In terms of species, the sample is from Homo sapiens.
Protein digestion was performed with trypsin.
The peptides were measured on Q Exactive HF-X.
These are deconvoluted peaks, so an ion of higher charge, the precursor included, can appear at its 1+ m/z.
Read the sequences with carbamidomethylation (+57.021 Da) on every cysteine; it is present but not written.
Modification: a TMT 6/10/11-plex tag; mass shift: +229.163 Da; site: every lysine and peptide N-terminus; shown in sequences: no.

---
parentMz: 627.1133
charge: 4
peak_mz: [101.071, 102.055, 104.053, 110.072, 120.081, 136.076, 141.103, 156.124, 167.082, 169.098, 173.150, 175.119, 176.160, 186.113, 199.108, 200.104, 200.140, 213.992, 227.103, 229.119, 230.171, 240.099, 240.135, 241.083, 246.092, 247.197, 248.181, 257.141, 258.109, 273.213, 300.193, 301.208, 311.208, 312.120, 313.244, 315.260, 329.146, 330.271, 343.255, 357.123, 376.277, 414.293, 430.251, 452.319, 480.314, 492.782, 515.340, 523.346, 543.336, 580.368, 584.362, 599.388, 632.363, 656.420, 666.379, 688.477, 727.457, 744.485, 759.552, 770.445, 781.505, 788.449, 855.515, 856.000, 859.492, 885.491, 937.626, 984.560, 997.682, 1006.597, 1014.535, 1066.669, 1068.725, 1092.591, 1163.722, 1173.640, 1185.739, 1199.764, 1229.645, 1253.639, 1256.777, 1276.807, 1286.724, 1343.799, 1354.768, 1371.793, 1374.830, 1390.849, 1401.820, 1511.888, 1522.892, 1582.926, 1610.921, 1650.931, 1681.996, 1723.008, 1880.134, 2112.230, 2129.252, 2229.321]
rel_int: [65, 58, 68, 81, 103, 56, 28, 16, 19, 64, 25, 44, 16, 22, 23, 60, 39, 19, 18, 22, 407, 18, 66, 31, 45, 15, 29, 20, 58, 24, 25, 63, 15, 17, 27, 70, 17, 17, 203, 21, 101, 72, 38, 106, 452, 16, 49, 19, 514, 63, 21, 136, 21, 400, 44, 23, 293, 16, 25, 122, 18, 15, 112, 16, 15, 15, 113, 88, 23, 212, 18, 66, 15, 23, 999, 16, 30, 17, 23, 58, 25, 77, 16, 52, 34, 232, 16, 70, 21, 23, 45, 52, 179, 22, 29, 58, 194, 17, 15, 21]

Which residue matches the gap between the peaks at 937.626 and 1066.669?
Peak-to-peak difference 129.043; matches glutamate (E), residue mass 129.043.

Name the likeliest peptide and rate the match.
ALEIAQEMNIPEKGFK (99%)

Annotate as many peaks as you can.
1163.722 = y6, 543.336 = b3, 230.171 = intact tag, 656.420 = b4, 727.457 = b5, 937.626 = y4, 855.515 = b6, 120.081 = Imm-F, 376.277 = y1, 984.560 = b7, 1276.807 = y7, 414.293 = b2, 1390.849 = y8, 104.053 = Imm-M, 1066.669 = y5, 101.071 = Imm-Q, 301.208 = b1, 580.368 = y3, 200.104 = internal AQ, 258.109 = internal QE, 102.055 = Imm-E, 515.340 = a3, 246.092 = internal MN, 273.213 = a1, 199.108 = internal PE-28, 1229.645 = b9, 1650.931 = y10, 584.362 = internal PEK, 523.346 = y2, 240.099 = internal QE-18, 227.103 = internal PE, 329.146 = internal AQE, 788.449 = internal PEKGF

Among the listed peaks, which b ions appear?
b1, b2, b3, b4, b5, b6, b7 and b9.

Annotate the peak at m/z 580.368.
The annotation at m/z 580.368 is y3, which stands for the last 3 residues (GFK), charge 1+.

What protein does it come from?
Pogo transposable element with KRAB domain (POGK, Q9P215), residues 289 to 304.